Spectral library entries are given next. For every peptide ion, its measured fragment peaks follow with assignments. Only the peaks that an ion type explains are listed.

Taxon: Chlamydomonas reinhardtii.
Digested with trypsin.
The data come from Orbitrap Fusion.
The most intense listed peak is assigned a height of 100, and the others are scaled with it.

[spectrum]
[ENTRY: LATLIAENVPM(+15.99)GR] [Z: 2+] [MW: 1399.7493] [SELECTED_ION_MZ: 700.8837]
157.133 ; intensité 12.85 <a2>
185.128 ; intensité 40.60 <b2>
215.138 ; intensité 27.66 <internal TL>
227.174 ; intensité 8.32 <internal LI>
268.165 ; intensité 64.26 <b3-H2O>
286.175 ; intensité 67.97 <b3>
371.265 ; intensité 10.33 <a4>
381.249 ; intensité 32.30 <b4-H2O>
399.260 ; intensité 33.86 <b4>
412.229 ; intensité 34.45 <y4-CH4SO>
476.229 ; intensité 63.67 <y4>
575.299 ; intensité 11.08 <y5>
625.337 ; intensité 16.74 <y6-CH4SO>
689.336 ; intensité 34.74 <y6>
754.384 ; intensité 31.10 <y7-CH4SO>
818.378 ; intensité 27.49 <y7>
825.422 ; intensité 100.00 <y8-CH4SO>
889.416 ; intensité 63.82 <y8>
938.500 ; intensité 45.70 <y9-CH4SO>
1002.501 ; intensité 36.77 <y9>
Confidence in the match: 99%

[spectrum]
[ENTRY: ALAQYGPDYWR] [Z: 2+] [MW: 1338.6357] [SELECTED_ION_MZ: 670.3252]
101.071 ; intensité 12.88 <imm Q>
136.075 ; intensité 10.77 <imm Y>
157.133 ; intensité 68.46 <a2>
175.118 ; intensité 16.83 <y1>
185.128 ; intensité 70.36 <b2>
200.102 ; intensité 27.95 <internal AQ>
256.165 ; intensité 15.99 <b3>
313.187 ; intensité 3.39 <internal LAQ>
361.197 ; intensité 5.80 <y2>
363.167 ; intensité 3.56 <internal AQY>
384.225 ; intensité 5.33 <b4>
524.261 ; intensité 30.47 <y3>
533.737 ; intensité 18.21 <y8-H2O++>
736.338 ; intensité 29.74 <y5>
793.360 ; intensité 100.00 <y6>
956.425 ; intensité 97.36 <y7>
1067.446 ; intensité 18.54 <y8-NH3>
1084.486 ; intensité 18.71 <y8>
1155.516 ; intensité 35.11 <y9>
Confidence in the match: 99%

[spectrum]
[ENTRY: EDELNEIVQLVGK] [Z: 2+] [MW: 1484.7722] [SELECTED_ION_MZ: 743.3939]
186.124 ; intensité 14.90 <y2-H2O>
204.134 ; intensité 100.00 <y2>
217.081 ; intensité 12.92 <a2>
227.066 ; intensité 35.79 <b2-H2O>
228.134 ; intensité 12.18 <internal LN>
244.093 ; intensité 12.15 <internal NE>
245.077 ; intensité 13.60 <b2>
303.202 ; intensité 40.87 <y3>
341.218 ; intensité 35.28 <internal IVQ>
356.108 ; intensité 34.72 <b3-H2O>
357.176 ; intensité 30.96 <internal ELN>
374.119 ; intensité 44.70 <b3>
416.286 ; intensité 43.14 <y4>
527.319 ; intensité 17.26 <y5-NH3>
544.345 ; intensité 24.44 <y5>
583.233 ; intensité 15.41 <b5-H2O>
643.414 ; intensité 72.17 <y6>
712.279 ; intensité 21.14 <b6-H2O>
756.496 ; intensité 31.32 <y7>
885.539 ; intensité 25.44 <y8>
999.581 ; intensité 81.01 <y9>
1112.667 ; intensité 31.32 <y10>
Confidence in the match: 99%

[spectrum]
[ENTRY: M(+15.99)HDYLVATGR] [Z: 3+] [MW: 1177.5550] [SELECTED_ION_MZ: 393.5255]
110.071 ; intensité 2.17 <imm H>
136.076 ; intensité 5.66 <imm Y>
143.118 ; intensité 18.90 <internal VA-CO>
145.097 ; intensité 2.33 <internal AT-CO>
155.081 ; intensité 1.82 <internal AT-H2O>
158.092 ; intensité 10.91 <y1-NH3>
171.113 ; intensité 5.87 <internal VA>
173.092 ; intensité 3.45 <internal AT>
175.119 ; intensité 14.25 <y1>
215.114 ; intensité 10.53 <y2-NH3>
221.103 ; intensité 7.97 <b2-CH4SO>
232.140 ; intensité 13.33 <y2>
243.145 ; intensité 2.68 <y5-H2O++>
253.093 ; intensité 2.83 <internal HD>
285.101 ; intensité 20.46 <b2>
316.161 ; intensité 5.79 <y3-NH3>
333.188 ; intensité 33.76 <y3>
336.130 ; intensité 9.99 <b3-CH4SO>
382.118 ; intensité 7.16 <b3-H2O>
386.214 ; intensité 11.20 <y4-H2O>
387.198 ; intensité 4.50 <y4-NH3>
400.128 ; intensité 36.67 <b3>
404.225 ; intensité 100.00 <y4>
416.156 ; intensité 2.25 <internal HDY>
485.283 ; intensité 4.80 <y5-H2O>
499.193 ; intensité 5.66 <b4-CH4SO>
503.293 ; intensité 31.81 <y5>
529.241 ; intensité 2.00 <internal HDYL>
535.197 ; intensité 19.36 <a4>
563.191 ; intensité 54.49 <b4>
612.278 ; intensité 5.10 <b5-CH4SO>
648.281 ; intensité 8.59 <a5>
676.276 ; intensité 32.98 <b5>
711.346 ; intensité 1.69 <b6-CH4SO>
775.344 ; intensité 3.33 <b6>
Confidence in the match: 99%

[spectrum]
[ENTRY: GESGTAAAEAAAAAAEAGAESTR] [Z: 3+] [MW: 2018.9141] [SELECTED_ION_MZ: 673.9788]
175.119 ; intensité 31.58 <y1>
214.118 ; intensité 25.02 <internal AAA>
285.155 ; intensité 35.80 <internal AAAA>
363.198 ; intensité 21.91 <y3>
492.241 ; intensité 33.61 <y4>
563.278 ; intensité 29.97 <y5>
620.300 ; intensité 100.00 <y6>
691.337 ; intensité 59.50 <y7>
820.378 ; intensité 57.29 <y8>
891.416 ; intensité 43.72 <y9>
898.387 ; intensité 19.83 <b11-H2O>
916.399 ; intensité 22.78 <b11>
962.455 ; intensité 17.91 <y10>
969.427 ; intensité 17.10 <b12-H2O>
1033.487 ; intensité 22.93 <y11>
1040.459 ; intensité 18.69 <b13-H2O>
Confidence in the match: 99%